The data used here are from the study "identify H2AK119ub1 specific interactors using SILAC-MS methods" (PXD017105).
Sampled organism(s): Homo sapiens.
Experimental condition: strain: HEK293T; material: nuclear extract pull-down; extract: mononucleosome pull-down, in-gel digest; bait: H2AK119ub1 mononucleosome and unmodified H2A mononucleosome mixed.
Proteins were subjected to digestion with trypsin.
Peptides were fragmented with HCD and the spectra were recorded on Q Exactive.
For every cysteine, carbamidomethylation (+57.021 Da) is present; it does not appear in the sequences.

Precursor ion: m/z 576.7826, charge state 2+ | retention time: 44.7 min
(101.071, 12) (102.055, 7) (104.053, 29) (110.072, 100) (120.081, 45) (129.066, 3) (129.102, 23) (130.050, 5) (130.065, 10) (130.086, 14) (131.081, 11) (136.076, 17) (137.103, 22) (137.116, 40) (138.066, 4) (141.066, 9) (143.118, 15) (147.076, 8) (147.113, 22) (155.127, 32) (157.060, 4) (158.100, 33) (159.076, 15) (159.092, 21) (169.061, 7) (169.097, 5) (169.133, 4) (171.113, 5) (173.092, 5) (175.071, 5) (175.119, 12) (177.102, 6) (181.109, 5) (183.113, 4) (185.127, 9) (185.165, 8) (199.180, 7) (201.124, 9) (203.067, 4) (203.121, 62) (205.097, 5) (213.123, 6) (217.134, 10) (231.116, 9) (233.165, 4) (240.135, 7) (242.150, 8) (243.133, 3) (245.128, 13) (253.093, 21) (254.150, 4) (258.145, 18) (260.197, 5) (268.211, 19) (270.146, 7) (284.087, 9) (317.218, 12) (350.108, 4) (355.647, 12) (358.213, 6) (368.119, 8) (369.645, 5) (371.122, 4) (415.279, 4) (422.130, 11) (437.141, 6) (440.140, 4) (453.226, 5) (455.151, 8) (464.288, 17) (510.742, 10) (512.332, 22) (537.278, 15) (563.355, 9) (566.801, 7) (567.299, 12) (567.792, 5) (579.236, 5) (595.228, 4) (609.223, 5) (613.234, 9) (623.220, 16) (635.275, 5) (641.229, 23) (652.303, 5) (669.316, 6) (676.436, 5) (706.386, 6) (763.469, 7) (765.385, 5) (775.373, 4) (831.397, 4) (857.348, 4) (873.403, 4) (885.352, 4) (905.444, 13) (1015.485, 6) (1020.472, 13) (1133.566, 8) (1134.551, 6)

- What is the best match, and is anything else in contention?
  HDDSWPFLK(+8.01)
Chance of being right: 0.99

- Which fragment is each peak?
  Imm-H = 110.072 | Imm-F = 120.081 | y1-H2O = 137.116 | y1 = 155.127 | Imm-W = 159.092 | b2 = 253.093 | y2 = 268.211 | b3-H2O = 350.108 | internal-PFL = 358.213 | b3 = 368.119 | b6²⁺ = 369.645 | y3 = 415.279 | b4-H2O = 437.141 | b4 = 455.151 | y4 = 512.332 | a5 = 613.234 | b5-H2O = 623.220 | b5 = 641.229 | b7 = 885.352

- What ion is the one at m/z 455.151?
  The m/z 455.151 peak is b4, meaning the first 4 residues (HDDS), charge 1+.

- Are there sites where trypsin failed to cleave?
  No, none.

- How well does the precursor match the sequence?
  Error in ppm: +1.3 (calculated m/z 576.7818).

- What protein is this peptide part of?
  Bromodomain adjacent to zinc finger domain protein 1A (BAZ1A, Q9NRL2), residues 1448 to 1456.